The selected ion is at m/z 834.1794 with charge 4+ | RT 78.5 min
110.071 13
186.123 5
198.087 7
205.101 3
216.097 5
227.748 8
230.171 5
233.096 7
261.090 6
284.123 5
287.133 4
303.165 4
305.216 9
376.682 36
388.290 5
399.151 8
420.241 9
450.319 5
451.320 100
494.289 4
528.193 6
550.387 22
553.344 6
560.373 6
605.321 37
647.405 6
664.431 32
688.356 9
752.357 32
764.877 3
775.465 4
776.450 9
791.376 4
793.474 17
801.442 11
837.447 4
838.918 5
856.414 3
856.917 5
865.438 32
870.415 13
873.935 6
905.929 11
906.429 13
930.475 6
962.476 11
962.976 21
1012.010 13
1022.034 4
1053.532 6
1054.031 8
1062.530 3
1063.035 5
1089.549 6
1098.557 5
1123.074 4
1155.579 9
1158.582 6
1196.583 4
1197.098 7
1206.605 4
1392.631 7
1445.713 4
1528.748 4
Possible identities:
1. [+304.2071]-DGQM[+15.9949]LPGEDEPLHALVTANTMENVK[+304.2071] 0.99
PTMs: a TMTpro tag on the N-terminus, oxidation on M4 and a TMTpro tag on K25
Molecular formula: C130[13C]14H235N33[15N]4O48S2
Calculated monoisotopic mass: 3332.6878 Da
Precursor error: +0.2 ppm
Bond coverage: 13 of 24
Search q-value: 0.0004
Protein match: Splicing factor 1 (SF1, Q15637)
Position in protein: 192-216
Species: Homo sapiens
Order not fixed by the main ion series: G2-Q3, P6-E10, P11-H13, L15-V16, A18-M21
Assigned peaks:
451.320	y1
605.321	b3
752.357	b4
865.438	b5
664.431	y3
550.387	y2
793.474	y4
1012.010	b16 2+
906.429	b14 2+ isotope
110.071	immonium H
870.415	b13 2+
801.442	b5-CH4SO
905.929	b14 2+
776.450	y4-NH3
420.241	b1
305.216	tag ion
688.356	b4-CH4SO
1054.031	b17-H2O 2+ isotope
399.151	internal PGED
1392.631	b10
233.096	internal TM
198.087	internal NT-H2O
528.193	internal PGEDE
1053.532	b17-H2O 2+
647.405	y3-NH3
261.090	internal ME
1063.035	b17 2+ isotope
216.097	internal NT
284.123	internal PGE
1196.583	b20-H2O 2+
775.465	y4-H2O
287.133	internal TAN
837.447	a5
205.101	internal TM-CO
1062.530	b17 2+

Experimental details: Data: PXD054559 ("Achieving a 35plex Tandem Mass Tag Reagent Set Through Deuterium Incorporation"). Species sampled: Homo sapiens. Sample conditions: material: cells. The proteins were cleaved with trypsin. Method used for fragmentation: HCD.